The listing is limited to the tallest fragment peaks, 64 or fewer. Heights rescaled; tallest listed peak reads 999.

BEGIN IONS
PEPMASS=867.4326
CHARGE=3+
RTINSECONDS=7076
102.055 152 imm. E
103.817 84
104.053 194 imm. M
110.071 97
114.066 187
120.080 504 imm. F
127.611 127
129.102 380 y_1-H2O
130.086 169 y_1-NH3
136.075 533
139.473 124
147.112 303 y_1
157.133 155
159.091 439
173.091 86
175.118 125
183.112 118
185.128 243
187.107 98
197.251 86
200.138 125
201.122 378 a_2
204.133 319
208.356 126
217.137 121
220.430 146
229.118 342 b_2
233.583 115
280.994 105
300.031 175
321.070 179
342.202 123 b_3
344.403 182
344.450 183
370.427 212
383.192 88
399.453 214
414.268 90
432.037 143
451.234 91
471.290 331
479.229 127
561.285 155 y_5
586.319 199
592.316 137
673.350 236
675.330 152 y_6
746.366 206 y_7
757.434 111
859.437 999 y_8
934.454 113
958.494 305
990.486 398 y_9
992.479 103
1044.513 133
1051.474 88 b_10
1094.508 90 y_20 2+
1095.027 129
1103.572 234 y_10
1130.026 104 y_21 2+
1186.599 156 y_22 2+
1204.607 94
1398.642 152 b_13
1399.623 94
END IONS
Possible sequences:
1. LDIATGETVEFAEVLMIANGEEVK + a sodium ion in place of a proton (+21.982 Da) (site open): 90%

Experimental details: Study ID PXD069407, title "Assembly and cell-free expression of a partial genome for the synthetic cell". Conditions of this sample: material: cell-free expression reaction (PURE system); time: 16 h at 37 °C; extract: tryptic digest. Digestion enzyme: trypsin. Measured on Q Exactive.